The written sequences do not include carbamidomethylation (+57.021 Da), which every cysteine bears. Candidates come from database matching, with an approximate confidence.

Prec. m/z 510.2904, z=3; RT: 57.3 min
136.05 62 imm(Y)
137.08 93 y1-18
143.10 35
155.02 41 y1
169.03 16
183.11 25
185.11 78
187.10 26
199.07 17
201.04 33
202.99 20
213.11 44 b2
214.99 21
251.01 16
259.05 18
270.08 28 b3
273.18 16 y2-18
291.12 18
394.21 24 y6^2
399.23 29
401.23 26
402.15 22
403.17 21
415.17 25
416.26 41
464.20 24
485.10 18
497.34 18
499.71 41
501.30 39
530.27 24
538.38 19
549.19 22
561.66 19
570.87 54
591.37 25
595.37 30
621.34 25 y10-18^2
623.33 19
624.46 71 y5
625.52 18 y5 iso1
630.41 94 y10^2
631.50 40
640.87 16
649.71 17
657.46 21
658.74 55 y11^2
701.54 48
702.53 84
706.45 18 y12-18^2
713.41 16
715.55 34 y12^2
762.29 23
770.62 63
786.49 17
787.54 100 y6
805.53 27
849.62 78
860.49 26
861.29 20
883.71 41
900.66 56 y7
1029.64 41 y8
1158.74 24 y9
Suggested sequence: VLGTEELYGYLK[+8.0142]K[+8.0142] (confident, 99%)
Elemental formula: C59[13C]12H113N11[15N]4O21
Theoretical neutral mass: 1527.8519 Da
Bond coverage: 9 of 12
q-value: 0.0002
Species: Homo sapiens
Observed mass: 1527.849 Da

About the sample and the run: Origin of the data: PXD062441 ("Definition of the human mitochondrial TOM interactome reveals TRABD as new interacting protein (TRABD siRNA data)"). The sample was taken from Homo sapiens. Conditions of this sample: strain: HEK293 Flp-In T-REx; material: whole cell lysate; medium: SILAC DMEM high glucose with 10% dialyzed FBS; time: 72 h after siRNA transfection; silac mix: TRABD siRNA versus non-targeting siRNA. Digest: trypsin. Instrument: Orbitrap Ascend, HCD. Fragment masses are of low resolution, good to about 0.5 m/z.